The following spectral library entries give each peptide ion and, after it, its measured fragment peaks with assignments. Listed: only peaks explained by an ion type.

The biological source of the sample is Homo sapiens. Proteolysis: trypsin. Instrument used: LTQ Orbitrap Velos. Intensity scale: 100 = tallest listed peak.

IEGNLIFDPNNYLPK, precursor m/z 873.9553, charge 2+
120.080 20 imm(F)
129.101 24 y1-18
136.075 12 imm(Y)
147.112 9 y1
172.071 37 int GN
212.103 32 int PN
215.139 52 a2
226.154 13 y2-18
243.134 57 b2
244.166 77 y2
283.104 43 int EGN-18
285.155 39 int GNL
300.154 34 b3
301.115 66 int EGN
326.145 64 int PNN
357.247 10 y3
386.205 39 a4
392.154 10 int NNY
396.188 24 b4-18
397.171 22 b4-17
414.198 61 b4
489.209 69 int PNNY
499.289 23 a5
510.254 12 b5-17
527.281 22 b5
602.296 42 y10-17(2+)
845.456 100 y7
1107.547 11 y9
Probability correct: 0.99

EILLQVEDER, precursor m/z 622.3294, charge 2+
86.097 100 imm(L/I)
101.071 13 imm(Q)
102.055 14 a1
175.119 27 y1
199.181 15 int IL-28
215.139 64 a2
225.123 8 b2-18
227.174 6 int IL
242.149 8 int LQ
243.133 32 b2
304.160 52 y2
338.206 7 b3-18
356.218 7 b3
379.174 4 y6-18(2+)
419.187 7 y3
548.231 7 y4
647.301 17 y5
757.344 9 y6-18
758.328 11 y6-17
775.358 18 y6
888.443 19 y7
1001.523 13 y8
Probability correct: 0.99

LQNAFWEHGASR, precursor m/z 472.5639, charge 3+
110.072 43 imm(H)
112.087 7 imm(R-17)
120.081 100 imm(F)
158.092 11 y1-17
159.091 13 imm(W)
175.119 48 y1
242.150 8 b2
264.137 7 y5(2+)
266.125 7 int HGA
390.209 15 y4
527.269 18 y5
656.308 12 y6
842.385 8 y7
Probability correct: 0.99